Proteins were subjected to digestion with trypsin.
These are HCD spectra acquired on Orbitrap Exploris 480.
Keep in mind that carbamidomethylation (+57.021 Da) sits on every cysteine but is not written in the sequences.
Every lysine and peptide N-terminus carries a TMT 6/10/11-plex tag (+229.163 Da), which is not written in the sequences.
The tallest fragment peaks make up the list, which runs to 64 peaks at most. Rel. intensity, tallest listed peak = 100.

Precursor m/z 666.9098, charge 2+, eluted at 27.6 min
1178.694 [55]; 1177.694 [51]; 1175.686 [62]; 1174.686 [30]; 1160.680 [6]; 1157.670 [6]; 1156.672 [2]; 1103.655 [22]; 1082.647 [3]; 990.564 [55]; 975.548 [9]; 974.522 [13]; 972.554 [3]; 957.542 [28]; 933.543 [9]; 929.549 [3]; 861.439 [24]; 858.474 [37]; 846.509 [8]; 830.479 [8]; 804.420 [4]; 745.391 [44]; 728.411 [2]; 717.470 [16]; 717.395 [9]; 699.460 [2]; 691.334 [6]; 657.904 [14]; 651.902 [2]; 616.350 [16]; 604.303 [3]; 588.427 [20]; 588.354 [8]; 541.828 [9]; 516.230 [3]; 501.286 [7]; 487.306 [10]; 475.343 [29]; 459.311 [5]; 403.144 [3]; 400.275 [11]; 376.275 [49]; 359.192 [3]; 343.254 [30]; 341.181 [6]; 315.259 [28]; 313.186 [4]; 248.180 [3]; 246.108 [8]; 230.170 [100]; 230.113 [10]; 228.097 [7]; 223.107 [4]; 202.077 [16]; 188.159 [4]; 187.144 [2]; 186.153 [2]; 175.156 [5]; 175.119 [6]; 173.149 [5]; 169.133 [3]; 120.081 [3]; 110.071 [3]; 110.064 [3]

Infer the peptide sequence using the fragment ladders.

The precursor, m/z 666.9098 with charge state 2+, has neutral mass 1331.805 Da.

y ladder from the C-terminus, baseline water + proton = 19.018:
y1 376.275: +357.257 = K(+229.16)
y2 475.343: +99.068 = V
y3 588.427: +113.084 = L/I
y4 717.470: +129.043 = E
y5 846.509: +129.039 = E
y6 933.543: +87.034 = S
y7 990.564: +57.021 = G
MH+ - last y ion: 342.25 = L/I with the terminal +229.16

Reading from the N-terminal end, the b series starts at a proton (1.007):
b1 343.254: +342.247 = L/I with the terminal +229.16
b2 400.275: +57.021 = G
b3 487.306: +87.031 = S
b4 616.350: +129.044 = E
b5 745.391: +129.041 = E
b6 858.474: +113.083 = L/I
b7 957.542: +99.068 = V
Last b ion to MH+ minus water: 357.26 = K(+229.16)

It matches IGSEEIVK, which is 1331.807 Da by calculation. These steps cannot tell L from I.

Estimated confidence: firm, 99%
Marked peaks:
cleaved tag: 230.170
y7+: 990.564
y1+: 376.275
b5+: 745.391
b6+: 858.474
b1+: 343.254
y2+: 475.343
b7+: 957.542
a1+: 315.259
y3+: 588.427
b4+: 616.350
y4+: 717.470
p-H2O++: 657.904
b2+: 400.275
b3+: 487.306
y6+: 933.543
a5+: 717.395
a6+: 830.479
a4+: 588.354
y5+: 846.509
a3+: 459.311
y7-H2O+: 972.554
a7+: 929.549
internal-GSEE: 403.144
y4-H2O+: 699.460